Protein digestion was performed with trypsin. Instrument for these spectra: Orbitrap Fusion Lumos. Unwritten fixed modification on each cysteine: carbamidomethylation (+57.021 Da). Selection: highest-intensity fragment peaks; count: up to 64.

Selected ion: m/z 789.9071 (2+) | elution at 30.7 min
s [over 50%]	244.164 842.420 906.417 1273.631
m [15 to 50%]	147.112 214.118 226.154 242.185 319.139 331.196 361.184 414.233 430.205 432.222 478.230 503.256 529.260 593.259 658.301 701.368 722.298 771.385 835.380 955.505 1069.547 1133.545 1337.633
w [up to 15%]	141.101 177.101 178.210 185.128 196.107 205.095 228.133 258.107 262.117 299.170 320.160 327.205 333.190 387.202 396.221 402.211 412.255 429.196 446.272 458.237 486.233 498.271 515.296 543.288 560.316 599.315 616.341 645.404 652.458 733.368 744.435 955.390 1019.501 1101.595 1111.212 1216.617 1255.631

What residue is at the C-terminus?
Lysine (K)

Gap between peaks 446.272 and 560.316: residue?
The two peaks differ by 114.044; this matches asparagine (N), residue mass 114.043.

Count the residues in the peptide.
14 residues.

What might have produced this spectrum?
LKGFNLAIEDM[Oxidation]SPK
Confidence: confident

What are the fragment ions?
y1 147.112, y2-H2O 226.154, b2 242.185, y2 244.164, internal-NLA 299.170, internal-GFN 319.139, y3 331.196, internal-KGF 333.190, internal-NLAI 412.255, y4-CH4SO 414.233, internal-AIED 429.196, internal-GFNL 432.222, b4 446.272, y4 478.230, y5-CH4SO 529.260, b5-NH3 543.288, b5 560.316, y5 593.259, y6-CH4SO 658.301, y13-CH4SO++ 701.368, y6 722.298, y13++ 733.368, b7 744.435, y7-CH4SO 771.385, y7 835.380, y8-CH4SO 842.420, y8 906.417, y9-CH4SO 955.505, y9 1019.501, y10-CH4SO 1069.547, b10 1101.595, y10 1133.545, y11-CH4SO 1216.617, y12-CH4SO 1273.631, y12 1337.633

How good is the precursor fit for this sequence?
Calc. m/z 789.9134, error -8.0 ppm.